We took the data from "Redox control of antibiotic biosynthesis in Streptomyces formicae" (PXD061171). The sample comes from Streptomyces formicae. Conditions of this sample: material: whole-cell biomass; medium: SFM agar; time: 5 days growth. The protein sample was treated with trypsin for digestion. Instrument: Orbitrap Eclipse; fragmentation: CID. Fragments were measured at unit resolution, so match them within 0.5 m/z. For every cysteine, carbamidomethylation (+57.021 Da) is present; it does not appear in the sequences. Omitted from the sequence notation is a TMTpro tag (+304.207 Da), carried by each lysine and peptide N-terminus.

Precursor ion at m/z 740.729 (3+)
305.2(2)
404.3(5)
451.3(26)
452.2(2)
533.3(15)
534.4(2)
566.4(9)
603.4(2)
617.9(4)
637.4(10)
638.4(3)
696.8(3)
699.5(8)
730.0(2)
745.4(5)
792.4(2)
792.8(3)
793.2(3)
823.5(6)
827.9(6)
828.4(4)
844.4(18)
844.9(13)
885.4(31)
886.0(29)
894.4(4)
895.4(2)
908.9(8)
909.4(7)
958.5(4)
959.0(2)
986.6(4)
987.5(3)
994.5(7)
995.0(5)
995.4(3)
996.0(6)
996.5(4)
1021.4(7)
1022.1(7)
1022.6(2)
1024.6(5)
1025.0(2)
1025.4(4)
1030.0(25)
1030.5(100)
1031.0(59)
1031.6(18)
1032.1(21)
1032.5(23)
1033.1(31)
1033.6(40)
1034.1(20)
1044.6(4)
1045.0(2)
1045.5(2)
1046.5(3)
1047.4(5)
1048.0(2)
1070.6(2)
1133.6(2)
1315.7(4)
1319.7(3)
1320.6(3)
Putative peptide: VEPDRWFYWADK
Confidence: high, 99%
Modified residues: only the fixed ones; Formula: C94[13C]14H152N20[15N]4O26; Monoisotopic mass: 2219.1661 Da; Matched intensity: 26%; Bond coverage: 10 of 11; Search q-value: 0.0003; From protein: Beta-galactosidase (KY5_7374, A0A291QLF4); Position in protein: 647-658; Protein's organism: Streptomyces formicae; Neutral mass: 2219.165 Da
Interpreted peaks: {"b(1)+": 404.3, "y(1)+": 451.3, "y(1)+ isotope": 452.2, "b(2)+": 533.3, "b(2)+ isotope": 534.4, "y(2)+": 566.4, "b(7)++": 617.9, "y(3)+": 637.4, "y(3)+ isotope": 638.4, "b(8)++": 699.5, "b(4)+": 745.4, "b(9)++": 792.4, "y(4)+": 823.5, "b(10)++": 827.9, "y(10)++": 844.4, "b(11)++": 885.4, "y(11)++": 908.9, "y(5)+": 986.6, "y(5)+ isotope": 987.5, "b(6)-NH3+": 1070.6, "y(6)+": 1133.6, "y(7)+": 1319.7}